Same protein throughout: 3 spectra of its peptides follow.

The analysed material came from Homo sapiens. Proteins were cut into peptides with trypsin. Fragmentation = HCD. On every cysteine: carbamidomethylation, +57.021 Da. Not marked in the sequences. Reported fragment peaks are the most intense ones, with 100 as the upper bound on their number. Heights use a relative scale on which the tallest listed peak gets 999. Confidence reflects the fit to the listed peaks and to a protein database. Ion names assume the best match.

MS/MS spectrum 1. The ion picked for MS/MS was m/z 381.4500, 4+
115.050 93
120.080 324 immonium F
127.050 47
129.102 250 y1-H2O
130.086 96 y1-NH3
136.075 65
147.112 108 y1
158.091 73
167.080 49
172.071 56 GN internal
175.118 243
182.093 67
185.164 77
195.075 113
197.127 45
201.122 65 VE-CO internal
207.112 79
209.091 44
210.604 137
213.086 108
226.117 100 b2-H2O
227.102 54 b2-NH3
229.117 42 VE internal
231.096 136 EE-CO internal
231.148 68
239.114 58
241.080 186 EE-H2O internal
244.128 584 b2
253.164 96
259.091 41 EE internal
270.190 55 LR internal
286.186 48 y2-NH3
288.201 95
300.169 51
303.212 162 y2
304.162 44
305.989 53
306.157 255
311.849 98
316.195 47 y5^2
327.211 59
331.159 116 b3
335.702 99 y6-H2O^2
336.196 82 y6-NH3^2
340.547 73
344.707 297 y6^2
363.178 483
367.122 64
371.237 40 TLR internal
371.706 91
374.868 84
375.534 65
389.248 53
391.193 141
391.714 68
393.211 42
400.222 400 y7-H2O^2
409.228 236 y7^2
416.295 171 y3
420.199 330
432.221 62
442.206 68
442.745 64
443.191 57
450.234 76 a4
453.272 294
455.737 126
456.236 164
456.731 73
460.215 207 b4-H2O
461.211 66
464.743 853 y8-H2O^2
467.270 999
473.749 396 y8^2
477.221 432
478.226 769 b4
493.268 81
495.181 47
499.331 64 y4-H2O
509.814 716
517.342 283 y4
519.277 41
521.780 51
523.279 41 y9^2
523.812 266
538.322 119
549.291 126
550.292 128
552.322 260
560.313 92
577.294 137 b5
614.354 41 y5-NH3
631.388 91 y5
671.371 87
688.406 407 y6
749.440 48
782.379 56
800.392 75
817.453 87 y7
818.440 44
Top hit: KDSFVEEGNTLRK (confidence 0.99)

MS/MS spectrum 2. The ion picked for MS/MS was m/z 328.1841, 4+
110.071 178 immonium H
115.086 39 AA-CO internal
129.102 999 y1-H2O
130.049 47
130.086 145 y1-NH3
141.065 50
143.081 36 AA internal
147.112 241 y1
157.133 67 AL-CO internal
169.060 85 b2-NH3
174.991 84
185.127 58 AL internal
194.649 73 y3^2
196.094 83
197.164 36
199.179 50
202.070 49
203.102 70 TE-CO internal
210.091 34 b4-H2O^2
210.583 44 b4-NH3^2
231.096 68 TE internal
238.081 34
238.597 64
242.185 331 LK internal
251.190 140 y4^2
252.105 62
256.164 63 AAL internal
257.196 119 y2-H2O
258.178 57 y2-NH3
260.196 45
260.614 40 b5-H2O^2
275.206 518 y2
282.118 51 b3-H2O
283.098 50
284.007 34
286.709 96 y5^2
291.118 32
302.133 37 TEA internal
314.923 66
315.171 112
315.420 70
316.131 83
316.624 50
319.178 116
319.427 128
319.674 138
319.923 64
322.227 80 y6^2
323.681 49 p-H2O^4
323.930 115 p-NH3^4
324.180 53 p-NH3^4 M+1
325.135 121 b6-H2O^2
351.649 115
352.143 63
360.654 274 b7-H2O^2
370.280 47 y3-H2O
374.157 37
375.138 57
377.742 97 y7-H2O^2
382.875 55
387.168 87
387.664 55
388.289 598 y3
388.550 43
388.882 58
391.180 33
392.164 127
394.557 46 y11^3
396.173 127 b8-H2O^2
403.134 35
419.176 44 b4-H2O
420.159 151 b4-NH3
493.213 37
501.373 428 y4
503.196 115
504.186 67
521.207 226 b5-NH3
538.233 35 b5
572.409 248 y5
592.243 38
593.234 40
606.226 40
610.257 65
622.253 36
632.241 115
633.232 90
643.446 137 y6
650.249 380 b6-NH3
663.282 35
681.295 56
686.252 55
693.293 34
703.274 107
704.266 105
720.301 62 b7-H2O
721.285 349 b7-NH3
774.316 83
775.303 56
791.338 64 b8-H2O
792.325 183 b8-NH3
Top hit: QGNHTEAALLKK (confidence 0.99)

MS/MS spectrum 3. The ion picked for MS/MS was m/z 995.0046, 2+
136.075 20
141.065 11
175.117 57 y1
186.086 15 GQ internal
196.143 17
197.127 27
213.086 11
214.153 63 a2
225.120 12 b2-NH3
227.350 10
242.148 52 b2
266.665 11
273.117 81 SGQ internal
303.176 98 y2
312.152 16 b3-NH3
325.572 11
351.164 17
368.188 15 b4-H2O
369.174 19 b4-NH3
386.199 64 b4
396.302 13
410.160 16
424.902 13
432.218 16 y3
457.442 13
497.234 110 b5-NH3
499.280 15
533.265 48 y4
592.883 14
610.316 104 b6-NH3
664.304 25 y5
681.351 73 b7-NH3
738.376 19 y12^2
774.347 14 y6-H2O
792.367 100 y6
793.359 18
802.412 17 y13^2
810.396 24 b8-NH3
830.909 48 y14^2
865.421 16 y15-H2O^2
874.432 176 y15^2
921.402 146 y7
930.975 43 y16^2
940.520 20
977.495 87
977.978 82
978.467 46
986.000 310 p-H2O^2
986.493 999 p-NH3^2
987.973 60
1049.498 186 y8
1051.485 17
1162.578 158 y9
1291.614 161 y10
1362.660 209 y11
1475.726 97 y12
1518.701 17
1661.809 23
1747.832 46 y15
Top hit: QLSGQLAELKEQMTEQR (confidence 0.99)

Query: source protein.
Inositol 1,4,5-trisphosphate-gated calcium channel ITPR2 (ITPR2, Q14571).